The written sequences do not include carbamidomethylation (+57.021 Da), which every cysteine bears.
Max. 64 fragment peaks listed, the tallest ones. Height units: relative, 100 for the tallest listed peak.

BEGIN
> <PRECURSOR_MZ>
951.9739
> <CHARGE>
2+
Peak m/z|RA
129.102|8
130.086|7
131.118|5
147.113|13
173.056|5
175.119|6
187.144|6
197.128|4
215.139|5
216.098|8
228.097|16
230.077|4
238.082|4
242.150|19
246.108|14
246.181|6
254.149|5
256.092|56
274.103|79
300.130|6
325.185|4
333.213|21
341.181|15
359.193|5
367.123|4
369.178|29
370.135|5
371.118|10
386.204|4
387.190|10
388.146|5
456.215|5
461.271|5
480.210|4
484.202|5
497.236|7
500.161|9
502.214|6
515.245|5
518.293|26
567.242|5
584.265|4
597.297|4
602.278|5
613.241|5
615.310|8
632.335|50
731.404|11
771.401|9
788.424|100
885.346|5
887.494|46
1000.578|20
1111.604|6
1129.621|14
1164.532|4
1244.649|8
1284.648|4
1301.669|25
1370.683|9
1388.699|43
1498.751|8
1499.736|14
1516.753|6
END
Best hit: DGTLQSGDELVGVNGQSVK (firm, 99%)
PTMs: none; Formula: C78H131N23O32; Calculated monoisotopic mass: 1901.9330 Da; Precursor mass error: +0.1 ppm; Bonds covered: 17 of 18; Order not fixed by the main ion series: D1-G2
Peak identities: y1-H2O (129.10); y1-NH3 (130.09); y1 (147.11); b2 (173.06); TL-CO internal (187.14); TL-H2O internal (197.13); TL internal (215.14); QS internal (216.10); LQ internal (242.15); a3 (246.11); y2 (246.18); b3-H2O (256.09); b3 (274.10); NGQ internal (300.13); y3 (333.21); a4 (359.19); b4-H2O (369.18); LQSG internal (386.20); b4 (387.19); QSGD internal (388.15); y4 (461.27); b5-H2O (497.24); b5 (515.25); y5 (518.29); b6-H2O (584.27); b6 (602.28); y6-NH3 (615.31); y6 (632.34); y7 (731.40); y8-NH3 (771.40); y8 (788.42); y9 (887.49); y10 (1000.58); y11-H2O (1111.60); y11 (1129.62); y12 (1244.65); y13-NH3 (1284.65); y13 (1301.67); y14-H2O (1370.68); y14 (1388.70); y15-H2O (1498.75); y15-NH3 (1499.74); y15 (1516.75)

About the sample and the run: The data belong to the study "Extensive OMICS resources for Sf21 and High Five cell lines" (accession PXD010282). Organisms in this study: Spodoptera frugiperda and Trichoplusia ni. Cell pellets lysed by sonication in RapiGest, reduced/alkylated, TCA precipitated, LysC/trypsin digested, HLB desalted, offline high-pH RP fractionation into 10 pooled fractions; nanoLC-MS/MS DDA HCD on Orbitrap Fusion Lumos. Sample conditions: strain: Sf21; material: cells; extract: tryptic peptides, high pH reversed-phase prefractionated; method: MaxQuant Andromeda peak list, HCD FTMS. Cleaved with trypsin. The software merged each recognised isotope cluster into one peak at charge 1.